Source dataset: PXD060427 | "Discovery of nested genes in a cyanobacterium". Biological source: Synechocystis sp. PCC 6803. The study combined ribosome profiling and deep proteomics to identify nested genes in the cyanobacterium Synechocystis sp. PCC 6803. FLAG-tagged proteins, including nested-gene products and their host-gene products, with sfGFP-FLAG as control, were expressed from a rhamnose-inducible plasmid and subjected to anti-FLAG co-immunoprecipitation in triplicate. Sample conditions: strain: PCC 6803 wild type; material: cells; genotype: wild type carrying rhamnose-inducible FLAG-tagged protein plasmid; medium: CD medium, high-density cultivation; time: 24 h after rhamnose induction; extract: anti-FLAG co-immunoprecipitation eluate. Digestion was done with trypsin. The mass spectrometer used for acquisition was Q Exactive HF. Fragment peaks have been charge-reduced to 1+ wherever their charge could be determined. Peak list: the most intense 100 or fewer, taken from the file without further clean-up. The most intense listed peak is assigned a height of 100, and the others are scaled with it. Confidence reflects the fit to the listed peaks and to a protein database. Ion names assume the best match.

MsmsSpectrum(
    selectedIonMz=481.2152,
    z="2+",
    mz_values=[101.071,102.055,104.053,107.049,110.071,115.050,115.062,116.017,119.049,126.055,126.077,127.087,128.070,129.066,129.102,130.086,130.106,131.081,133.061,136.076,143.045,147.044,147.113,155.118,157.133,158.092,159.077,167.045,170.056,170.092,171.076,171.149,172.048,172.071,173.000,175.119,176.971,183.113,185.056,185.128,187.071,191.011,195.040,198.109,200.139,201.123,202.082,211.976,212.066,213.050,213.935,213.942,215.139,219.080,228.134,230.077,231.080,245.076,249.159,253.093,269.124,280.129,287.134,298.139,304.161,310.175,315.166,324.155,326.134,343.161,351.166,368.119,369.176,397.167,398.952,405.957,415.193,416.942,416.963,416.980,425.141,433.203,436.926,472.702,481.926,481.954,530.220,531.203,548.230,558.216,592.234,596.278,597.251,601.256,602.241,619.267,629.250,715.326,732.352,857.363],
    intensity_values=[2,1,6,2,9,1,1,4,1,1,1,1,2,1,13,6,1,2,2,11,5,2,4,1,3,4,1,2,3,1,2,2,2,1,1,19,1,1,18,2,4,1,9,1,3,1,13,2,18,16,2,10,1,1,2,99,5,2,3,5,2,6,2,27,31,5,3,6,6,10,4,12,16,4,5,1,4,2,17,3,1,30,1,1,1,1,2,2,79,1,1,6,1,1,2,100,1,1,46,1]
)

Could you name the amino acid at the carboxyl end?
R (arginine).

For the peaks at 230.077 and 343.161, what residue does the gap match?
Here the gap is 113.084, a match for leucine or isoleucine (L/I) with its residue mass of 113.084.

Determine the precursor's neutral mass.
By the relation M = (m/z − 1.00728) × 2, M is 960.416 Da.

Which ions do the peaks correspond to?
175.119 y(1); 304.161 y(2); 433.203 y(3); 548.230 y(4); 619.267 y(5); 732.352 y(6); 230.077 b(2); 343.161 b(3); 158.092 y(1)-NH3; 287.134 y(2)-NH3; 415.193 y(3)-H2O; 530.220 y(4)-H2O; 531.203 y(4)-NH3; 601.256 y(5)-H2O; 602.241 y(5)-NH3; 715.326 y(6)-NH3; 212.066 b(2)-H2O; 213.050 b(2)-NH3; 326.134 b(3)-NH3; 397.167 b(4)-NH3; 202.082 a(2); 315.166 a(3); 472.702 p-NH3^2; 157.133 internal LA-CO; 159.077 internal AD-CO; 185.128 internal LA; 187.071 internal AD; 200.139 internal NL-CO; 228.134 internal NL; 245.076 internal DE; 102.055 immonium E; 231.080 b(2) iso1

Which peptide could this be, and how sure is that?
1) DNLADEER - 99%